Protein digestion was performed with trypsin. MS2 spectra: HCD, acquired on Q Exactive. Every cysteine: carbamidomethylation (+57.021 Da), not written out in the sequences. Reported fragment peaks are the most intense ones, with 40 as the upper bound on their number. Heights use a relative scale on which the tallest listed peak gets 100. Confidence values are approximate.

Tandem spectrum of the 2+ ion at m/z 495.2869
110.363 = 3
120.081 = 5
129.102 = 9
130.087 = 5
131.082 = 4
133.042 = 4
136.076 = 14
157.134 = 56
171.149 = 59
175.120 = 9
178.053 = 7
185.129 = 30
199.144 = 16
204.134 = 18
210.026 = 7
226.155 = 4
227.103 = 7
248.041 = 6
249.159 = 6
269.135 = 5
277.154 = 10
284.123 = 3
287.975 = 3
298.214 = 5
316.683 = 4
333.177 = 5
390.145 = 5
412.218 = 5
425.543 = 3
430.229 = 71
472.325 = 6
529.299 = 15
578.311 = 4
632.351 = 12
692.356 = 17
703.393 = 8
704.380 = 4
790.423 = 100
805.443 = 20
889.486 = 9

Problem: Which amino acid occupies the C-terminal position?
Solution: Lysine, written K.

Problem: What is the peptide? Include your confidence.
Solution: AILYVPEGK 99%

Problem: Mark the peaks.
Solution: 204.13 is y2 | 333.18 is y3 | 430.23 is y4 | 529.30 is y5 | 692.36 is y6 | 805.44 is y7 | 185.13 is b2 | 298.21 is b3 | 129.10 is y1-H2O | 130.09 is y1-NH3 | 412.22 is y4-H2O | 157.13 is a2 | 227.10 is internal PE | 249.16 is internal LY-CO | 277.15 is internal LY | 284.12 is internal PEG | 136.08 is immonium Y

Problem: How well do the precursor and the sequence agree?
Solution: The m/z calculates to 495.2869, so the error is -0.1 ppm.